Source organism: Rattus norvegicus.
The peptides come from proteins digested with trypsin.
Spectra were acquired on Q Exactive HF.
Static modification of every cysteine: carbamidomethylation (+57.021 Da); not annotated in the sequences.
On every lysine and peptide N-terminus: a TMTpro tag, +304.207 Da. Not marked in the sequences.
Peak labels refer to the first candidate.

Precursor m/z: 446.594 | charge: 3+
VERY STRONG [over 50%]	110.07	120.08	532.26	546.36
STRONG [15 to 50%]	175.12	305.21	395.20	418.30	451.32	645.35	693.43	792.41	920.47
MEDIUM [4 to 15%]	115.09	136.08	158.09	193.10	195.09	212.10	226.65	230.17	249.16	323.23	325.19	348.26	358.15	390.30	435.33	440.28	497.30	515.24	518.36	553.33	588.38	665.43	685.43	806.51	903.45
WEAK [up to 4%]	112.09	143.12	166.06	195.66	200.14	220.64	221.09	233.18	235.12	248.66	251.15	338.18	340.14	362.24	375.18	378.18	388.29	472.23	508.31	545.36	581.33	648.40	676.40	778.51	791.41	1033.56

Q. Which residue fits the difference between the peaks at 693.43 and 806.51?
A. Observed 113.08, residue mass 113.08, matched to leucine or isoleucine (L/I).

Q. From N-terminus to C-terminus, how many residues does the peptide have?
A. It has 8 residues.

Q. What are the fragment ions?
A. {"175.12": "y1", "338.18": "y2", "395.20": "y3", "532.26": "y4", "645.35": "y5", "792.41": "y6", "920.47": "y7", "418.30": "b1", "546.36": "b2", "693.43": "b3", "806.51": "b4", "158.09": "y1-NH3", "378.18": "y3-NH3", "515.24": "y4-NH3", "903.45": "y7-NH3", "676.40": "b3-NH3", "390.30": "a1", "518.36": "a2", "665.43": "a3", "778.51": "a4", "193.10": "int. GY-CO", "195.09": "int. HG", "221.09": "int. GY", "251.15": "int. IH", "358.15": "int. HGY", "110.07": "Imm-H", "112.09": "Imm-R-NH3", "120.08": "Imm-F", "136.08": "Imm-Y", "305.21": "whole tag"}

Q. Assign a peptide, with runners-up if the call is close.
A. LQFIHGYR
How sure: confident, 99%

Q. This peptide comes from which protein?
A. EMAP like 6 (Eml6, A0ABK0LRF1), residues 679 to 686 (not unique: other genes encoding it, 1).